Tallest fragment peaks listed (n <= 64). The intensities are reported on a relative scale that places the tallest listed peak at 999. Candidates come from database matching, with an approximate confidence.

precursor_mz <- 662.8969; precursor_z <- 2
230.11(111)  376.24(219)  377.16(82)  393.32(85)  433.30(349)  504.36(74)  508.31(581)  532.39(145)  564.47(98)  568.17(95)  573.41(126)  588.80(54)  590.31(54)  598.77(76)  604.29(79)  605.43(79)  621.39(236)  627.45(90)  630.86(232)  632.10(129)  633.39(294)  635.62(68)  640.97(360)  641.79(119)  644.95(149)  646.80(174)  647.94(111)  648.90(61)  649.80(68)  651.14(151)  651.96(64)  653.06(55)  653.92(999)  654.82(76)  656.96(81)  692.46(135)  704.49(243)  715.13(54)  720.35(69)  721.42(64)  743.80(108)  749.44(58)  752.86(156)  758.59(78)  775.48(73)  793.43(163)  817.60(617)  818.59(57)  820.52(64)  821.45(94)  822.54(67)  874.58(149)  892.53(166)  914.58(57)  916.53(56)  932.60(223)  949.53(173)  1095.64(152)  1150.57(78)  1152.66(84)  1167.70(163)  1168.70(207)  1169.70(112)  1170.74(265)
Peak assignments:
376.24,y1
433.30,y2
532.39,y3
633.39,y4
704.49,y5
817.60,y6
932.60,y7
393.32,b1
508.31,b2
621.39,b3
692.46,b4
793.43,b5
892.53,b6
949.53,b7
914.58,y7-H2O
775.48,b5-H2O
874.58,b6-H2O
653.92,precursor-H2O++
818.59,y6 13C
First choice: [TMT6plex]-YDLATVGK[TMT6plex]
Match probability: 0.99
Chemical formula: C55[13C]8H103N11[15N]2O17
Precursor error: -0.9 ppm
Share of listed intensity explained: 51%
Source protein: GPI-anchor transamidase component GPAA1 (Gpaa1, Q9WTK3)
Species: Mus musculus
Residues the ladder does not order: none

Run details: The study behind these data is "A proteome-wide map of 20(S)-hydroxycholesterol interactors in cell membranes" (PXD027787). Sample: Mus musculus. A biotinylated, photoreactive chemoproteomics probe mimicking the osteogenic oxysterol 20(S)-hydroxycholesterol was used to map its protein interactors in membranes of living mouse fibroblasts. Probe pulldowns with competition by 20(S)-hydroxycholesterol and related sterols were quantified by TMT multiplexing or label-free analysis. Sample details: strain: NIH3T3; material: cell lysate; extract: biotinylated 20(S)-hydroxycholesterol probe pulldown; method: TMT6plex labelling, real-time search. The proteins underwent trypsin digestion. Acquired with CID fragmentation. Fragment tolerance: 0.5 m/z.